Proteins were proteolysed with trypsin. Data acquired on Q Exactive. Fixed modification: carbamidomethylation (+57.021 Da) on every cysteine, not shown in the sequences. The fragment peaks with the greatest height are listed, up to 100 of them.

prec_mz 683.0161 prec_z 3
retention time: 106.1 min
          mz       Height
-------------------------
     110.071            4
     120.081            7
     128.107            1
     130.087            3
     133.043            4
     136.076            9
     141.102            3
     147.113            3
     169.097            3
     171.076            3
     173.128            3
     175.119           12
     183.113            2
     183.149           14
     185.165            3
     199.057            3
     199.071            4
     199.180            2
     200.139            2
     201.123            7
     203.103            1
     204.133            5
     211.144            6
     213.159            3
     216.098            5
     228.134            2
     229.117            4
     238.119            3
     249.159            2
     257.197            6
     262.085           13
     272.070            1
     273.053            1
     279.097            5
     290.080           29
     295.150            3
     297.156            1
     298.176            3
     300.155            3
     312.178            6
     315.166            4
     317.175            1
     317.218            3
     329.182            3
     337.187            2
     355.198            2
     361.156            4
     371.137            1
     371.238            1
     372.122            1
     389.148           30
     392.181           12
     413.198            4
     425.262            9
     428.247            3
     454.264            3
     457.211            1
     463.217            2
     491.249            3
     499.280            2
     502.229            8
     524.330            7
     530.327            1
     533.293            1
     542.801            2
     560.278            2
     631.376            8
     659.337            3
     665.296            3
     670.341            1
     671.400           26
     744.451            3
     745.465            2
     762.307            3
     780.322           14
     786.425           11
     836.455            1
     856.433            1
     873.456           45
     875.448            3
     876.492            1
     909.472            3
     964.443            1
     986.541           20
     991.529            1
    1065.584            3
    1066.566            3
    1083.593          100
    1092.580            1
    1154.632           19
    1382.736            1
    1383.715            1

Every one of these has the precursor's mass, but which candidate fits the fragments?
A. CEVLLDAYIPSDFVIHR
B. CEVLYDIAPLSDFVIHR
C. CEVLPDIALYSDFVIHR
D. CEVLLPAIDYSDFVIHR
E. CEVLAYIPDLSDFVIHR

B
The number of matched b and y ions is 12 for A, 17 for B, 10 for C, 10 for D and 11 for E.

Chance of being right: 99%
Interpreted peaks: H immonium 110.071, F immonium 120.081, a1 133.043, Y immonium 136.076, int AP-CO 141.102, int AP 169.097, y1 175.119, int PL-CO 183.149, int VL-CO 185.165, int PL 211.144, int VL 213.159, int EV 229.117, a2 262.085, b2-H2O 272.070, int YD 279.097, b2 290.080, y2-NH3 295.150, int PLS 298.176, int DIA 300.155, y2 312.178, a3 361.156, b3-H2O 371.137, b3 389.148, int LYD 392.181, y3 425.262, int YDIA 463.217, int VLYD 491.249, b4 502.229, y4 524.330, y9-H2O++ 533.293, int PLSDFV 659.337, b5 665.296, y5 671.400, b6-H2O 762.307, b6 780.322, y6 786.425, y7-NH3 856.433, y7 873.456, b8 964.443, y8 986.541, y9-H2O 1065.584, y9-NH3 1066.566, y9 1083.593, y10 1154.632, y12 1382.736
Apparently also in the isolation window: VTNIAPGTVVTDMITNVLGK (3+), giving y1 147.113, b2 201.123, y2 204.133, b3 315.166, y3 317.218, b4 428.247, y5 530.327, y6 631.376